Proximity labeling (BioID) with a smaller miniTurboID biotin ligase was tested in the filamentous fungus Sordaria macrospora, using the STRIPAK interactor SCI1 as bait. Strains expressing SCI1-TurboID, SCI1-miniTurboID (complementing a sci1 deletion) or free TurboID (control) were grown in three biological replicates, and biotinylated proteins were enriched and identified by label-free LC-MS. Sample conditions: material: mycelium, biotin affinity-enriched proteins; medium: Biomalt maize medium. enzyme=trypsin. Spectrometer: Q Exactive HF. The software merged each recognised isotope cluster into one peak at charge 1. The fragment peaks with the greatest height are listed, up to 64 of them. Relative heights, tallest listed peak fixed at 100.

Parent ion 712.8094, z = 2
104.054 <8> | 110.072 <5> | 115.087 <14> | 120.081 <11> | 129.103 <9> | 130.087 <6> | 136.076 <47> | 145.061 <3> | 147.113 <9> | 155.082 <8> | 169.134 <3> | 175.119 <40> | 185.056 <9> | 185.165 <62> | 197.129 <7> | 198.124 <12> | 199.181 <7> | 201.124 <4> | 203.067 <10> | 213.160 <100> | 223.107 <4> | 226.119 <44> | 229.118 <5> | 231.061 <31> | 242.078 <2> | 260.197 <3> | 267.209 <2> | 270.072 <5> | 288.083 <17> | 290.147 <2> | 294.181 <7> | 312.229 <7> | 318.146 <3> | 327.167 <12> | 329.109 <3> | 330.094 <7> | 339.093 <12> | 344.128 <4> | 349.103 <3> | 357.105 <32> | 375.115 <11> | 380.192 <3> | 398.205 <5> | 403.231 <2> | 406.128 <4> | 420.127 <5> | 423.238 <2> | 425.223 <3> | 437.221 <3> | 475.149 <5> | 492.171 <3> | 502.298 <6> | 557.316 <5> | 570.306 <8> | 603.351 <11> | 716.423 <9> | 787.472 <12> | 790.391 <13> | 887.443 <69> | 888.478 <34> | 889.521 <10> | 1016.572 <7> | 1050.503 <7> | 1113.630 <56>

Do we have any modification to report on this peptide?
Yes, it carries deamidation on N1.

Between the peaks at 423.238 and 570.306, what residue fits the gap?
Taking the difference yields 147.068, in agreement with phenylalanine (F), residue mass 147.068.

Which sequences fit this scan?
  N(deam)DGSYPGYFTFR [0.99]

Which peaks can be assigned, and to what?
887.443 y7; 136.076 imm. Y; 175.119 y1; 357.105 b4-H2O; 231.061 b2; 288.083 b3; 790.391 y6; 120.081 imm. F; 375.115 b4; 203.067 a2; 570.306 y4; 1050.503 y8; 270.072 b3-H2O; 318.146 int YPG; 423.238 y3

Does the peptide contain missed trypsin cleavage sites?
Missed cleavages: none.

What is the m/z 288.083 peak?
What appears at m/z 288.083 is b3, namely the first 3 residues (NDG), charge 1+.

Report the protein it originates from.
Biotin carboxylase (SMACR_09567, A0A8S8ZG96), residues 1286 to 1297.